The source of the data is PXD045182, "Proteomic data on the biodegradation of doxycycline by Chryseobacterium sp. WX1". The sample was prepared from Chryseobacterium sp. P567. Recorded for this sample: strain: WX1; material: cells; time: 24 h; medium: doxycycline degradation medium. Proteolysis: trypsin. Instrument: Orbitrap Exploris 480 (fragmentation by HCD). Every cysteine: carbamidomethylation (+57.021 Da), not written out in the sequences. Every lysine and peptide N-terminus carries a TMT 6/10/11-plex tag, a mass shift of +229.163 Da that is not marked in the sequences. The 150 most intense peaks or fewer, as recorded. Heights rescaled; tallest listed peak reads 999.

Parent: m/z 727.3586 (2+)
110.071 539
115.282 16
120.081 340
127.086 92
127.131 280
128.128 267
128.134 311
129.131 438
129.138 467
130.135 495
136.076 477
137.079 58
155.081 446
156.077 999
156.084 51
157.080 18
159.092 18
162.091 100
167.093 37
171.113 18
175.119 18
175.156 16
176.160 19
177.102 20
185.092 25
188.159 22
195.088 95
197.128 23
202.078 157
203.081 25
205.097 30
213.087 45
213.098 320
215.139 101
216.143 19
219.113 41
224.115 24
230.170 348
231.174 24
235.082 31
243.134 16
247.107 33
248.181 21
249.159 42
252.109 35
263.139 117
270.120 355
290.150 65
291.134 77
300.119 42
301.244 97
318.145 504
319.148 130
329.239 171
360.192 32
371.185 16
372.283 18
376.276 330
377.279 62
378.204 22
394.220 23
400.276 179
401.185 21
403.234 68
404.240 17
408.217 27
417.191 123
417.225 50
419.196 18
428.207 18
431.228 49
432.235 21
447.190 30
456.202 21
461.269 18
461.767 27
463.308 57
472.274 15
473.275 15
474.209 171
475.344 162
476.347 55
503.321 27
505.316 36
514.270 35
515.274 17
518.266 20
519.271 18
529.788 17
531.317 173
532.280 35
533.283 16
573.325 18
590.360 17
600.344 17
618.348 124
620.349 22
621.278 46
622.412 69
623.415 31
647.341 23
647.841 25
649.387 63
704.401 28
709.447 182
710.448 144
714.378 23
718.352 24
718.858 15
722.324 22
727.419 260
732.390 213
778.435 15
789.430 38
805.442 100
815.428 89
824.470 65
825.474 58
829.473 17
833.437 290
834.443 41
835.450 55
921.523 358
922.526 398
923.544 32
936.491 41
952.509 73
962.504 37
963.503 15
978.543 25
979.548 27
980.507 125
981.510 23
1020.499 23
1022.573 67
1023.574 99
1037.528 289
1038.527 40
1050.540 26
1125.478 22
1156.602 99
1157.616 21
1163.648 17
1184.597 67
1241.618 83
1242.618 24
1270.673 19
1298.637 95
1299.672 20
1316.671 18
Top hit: VAMSNTFGFGGH
Est. probability: 0.99
Alternative assignments: n/a
Theoretical neutral mass: 1452.7023 Da
Mass error: +0.3 ppm
Bonds covered: 11 of 11
Observed mass: 1452.703 Da
Specificity: one end was not made by the enzyme
Residues the ladder does not order: none
Peak annotations: [(156.077, "y1"), (213.098, "y2"), (270.120, "y3"), (417.191, "y4"), (474.209, "y5"), (621.278, "y6"), (722.324, "y7"), (1125.478, "y11"), (329.239, "b1"), (400.276, "b2"), (531.317, "b3"), (618.348, "b4"), (732.390, "b5"), (833.437, "b6"), (980.507, "b7"), (1037.528, "b8"), (1184.597, "b9"), (1241.618, "b10"), (1298.637, "b11"), (195.088, "y2-H2O"), (252.109, "y3-H2O"), (714.378, "b5-H2O"), (815.428, "b6-H2O"), (962.504, "b7-H2O"), (1020.499, "b8-NH3"), (301.244, "a1"), (372.283, "a2"), (503.321, "a3"), (704.401, "a5"), (805.442, "a6"), (952.509, "a7"), (1156.602, "a9"), (718.352, "p-H2O++"), (177.102, "int FG-CO"), (205.097, "int FG"), (110.071, "imm(H)"), (120.081, "imm(F)"), (230.170, "tag ion"), (127.131, "reporter ion"), (128.128, "reporter ion"), (128.134, "reporter ion"), (129.131, "reporter ion"), (129.138, "reporter ion"), (130.135, "reporter ion"), (157.080, "y1 isotope"), (231.174, "tag ion isotope"), (718.858, "p-H2O++ isotope"), (834.443, "b6 isotope"), (963.503, "b7-H2O isotope"), (981.510, "b7 isotope"), (1038.527, "b8 isotope"), (1242.618, "b10 isotope")]